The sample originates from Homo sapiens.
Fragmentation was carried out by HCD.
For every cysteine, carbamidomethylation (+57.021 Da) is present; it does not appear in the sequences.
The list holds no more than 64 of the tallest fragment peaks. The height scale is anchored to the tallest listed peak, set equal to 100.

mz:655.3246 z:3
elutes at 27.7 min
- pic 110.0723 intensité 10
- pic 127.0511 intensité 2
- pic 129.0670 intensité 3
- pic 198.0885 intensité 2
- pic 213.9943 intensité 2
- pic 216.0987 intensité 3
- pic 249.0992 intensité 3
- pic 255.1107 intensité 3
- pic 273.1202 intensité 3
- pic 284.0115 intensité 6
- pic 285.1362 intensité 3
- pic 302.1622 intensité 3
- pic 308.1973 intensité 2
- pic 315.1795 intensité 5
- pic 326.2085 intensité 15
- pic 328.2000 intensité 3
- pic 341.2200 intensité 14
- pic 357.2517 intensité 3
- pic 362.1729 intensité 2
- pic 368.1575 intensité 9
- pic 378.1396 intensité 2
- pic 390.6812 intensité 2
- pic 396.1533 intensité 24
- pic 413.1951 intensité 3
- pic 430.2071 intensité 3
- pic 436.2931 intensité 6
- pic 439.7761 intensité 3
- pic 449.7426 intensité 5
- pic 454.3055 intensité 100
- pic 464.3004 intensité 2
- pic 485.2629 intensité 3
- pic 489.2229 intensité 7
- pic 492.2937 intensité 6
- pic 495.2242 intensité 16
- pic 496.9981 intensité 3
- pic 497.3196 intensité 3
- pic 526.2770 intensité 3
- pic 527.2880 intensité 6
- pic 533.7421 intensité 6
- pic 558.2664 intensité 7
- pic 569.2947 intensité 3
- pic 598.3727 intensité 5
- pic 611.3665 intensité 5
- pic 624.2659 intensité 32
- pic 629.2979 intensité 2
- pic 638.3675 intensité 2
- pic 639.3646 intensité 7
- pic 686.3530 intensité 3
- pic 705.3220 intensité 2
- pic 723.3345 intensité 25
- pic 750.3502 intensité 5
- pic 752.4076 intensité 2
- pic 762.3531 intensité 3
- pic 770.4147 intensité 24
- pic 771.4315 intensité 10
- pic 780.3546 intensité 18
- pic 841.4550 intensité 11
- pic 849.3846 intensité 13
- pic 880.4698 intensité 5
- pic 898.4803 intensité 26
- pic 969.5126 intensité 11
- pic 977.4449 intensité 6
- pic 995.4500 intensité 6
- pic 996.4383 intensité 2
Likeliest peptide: (+42.01)-TDHVEVGSQAGADGTRPPK, probability 99%
Mods: acetylation on the N-terminus
Molecular formula: C81H130N26O31
Monoisotopic mass: 1962.9395 Da
Backbone bonds with an ion: 14 of 18
Species: Homo sapiens
Precursor neutral mass: 1962.952 Da
Annotated peaks: imm. H = 110.0723, internal AG = 129.0670, internal SQ-H2O = 198.0885, internal SQ = 216.0987, internal GSQ-H2O = 255.1107, internal GSQ = 273.1202, internal GTR = 315.1795, y6++ = 328.2000, y3 = 341.2200, b6++ = 362.1729, a3 = 368.1575, b3-H2O = 378.1396, b7++ = 390.6812, b3 = 396.1533, internal DGTR = 430.2071, y9++ = 449.7426, y10++ = 485.2629, b9-H2O++ = 489.2229, b4 = 495.2242, y4 = 497.3196, b10++ = 533.7421, y17+++ = 569.2947, y5 = 598.3727, b5 = 624.2659, y6-NH3 = 638.3675, b6-H2O = 705.3220, b6 = 723.3345, y7-H2O = 752.4076, b7-H2O = 762.3531, y7 = 770.4147, b7 = 780.3546, y8 = 841.4550, b8-H2O = 849.3846, y9-H2O = 880.4698, y9 = 898.4803, y10 = 969.5126, b9-H2O = 977.4449, b9 = 995.4500